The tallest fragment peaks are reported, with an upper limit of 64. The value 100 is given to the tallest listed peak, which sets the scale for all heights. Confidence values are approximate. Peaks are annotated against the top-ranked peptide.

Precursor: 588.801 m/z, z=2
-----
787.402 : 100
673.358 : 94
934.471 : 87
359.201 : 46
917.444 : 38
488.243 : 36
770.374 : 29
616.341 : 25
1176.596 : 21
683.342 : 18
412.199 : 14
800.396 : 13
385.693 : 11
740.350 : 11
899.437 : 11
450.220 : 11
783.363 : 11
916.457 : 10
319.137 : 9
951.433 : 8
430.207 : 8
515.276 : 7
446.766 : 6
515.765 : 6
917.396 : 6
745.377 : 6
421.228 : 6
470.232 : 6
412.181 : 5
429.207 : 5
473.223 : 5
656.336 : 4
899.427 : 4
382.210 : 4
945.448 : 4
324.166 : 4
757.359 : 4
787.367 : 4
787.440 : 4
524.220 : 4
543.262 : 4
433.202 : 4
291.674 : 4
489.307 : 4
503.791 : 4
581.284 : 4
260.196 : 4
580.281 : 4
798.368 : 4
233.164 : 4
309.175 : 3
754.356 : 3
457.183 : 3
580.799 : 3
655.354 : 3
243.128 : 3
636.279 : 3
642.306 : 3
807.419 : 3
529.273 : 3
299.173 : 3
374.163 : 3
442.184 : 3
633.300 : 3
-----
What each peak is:
* 359.201 = y3
* 488.243 = y4
* 616.341 = y5
* 673.358 = y6
* 787.402 = y7
* 934.471 = y8
* 470.232 = y4-H2O
* 655.354 = y6-H2O
* 656.336 = y6-NH3
* 770.374 = y7-NH3
* 385.693 = y7-NH3(2+)
* 916.457 = y8-H2O
* 917.444 = y8-NH3
* 515.276 = y9-H2O(2+)
* 515.765 = y9-NH3(2+)
* 800.396 = b7-H2O
* 580.281 = precursor-NH3(2+)
* 1176.596 = precursor
* 319.137 = internal-FNG
* 429.207 = internal-NGKE
Leading candidate: ELFNGKEPSR
Assignment confidence: near certain, 99%
Molecular formula: C51H81N15O17 | Calculated monoisotopic mass: 1175.5935 Da | Intensity explained: 70% | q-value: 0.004 | Observed mass: 1175.587 Da

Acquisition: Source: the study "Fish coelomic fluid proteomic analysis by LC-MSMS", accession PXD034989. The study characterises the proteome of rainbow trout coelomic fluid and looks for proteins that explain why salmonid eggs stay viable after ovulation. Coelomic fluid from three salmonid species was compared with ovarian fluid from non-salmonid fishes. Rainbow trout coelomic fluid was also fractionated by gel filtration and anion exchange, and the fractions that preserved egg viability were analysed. Protein digestion was performed with trypsin. Mass spectrometer used: timsTOF Pro.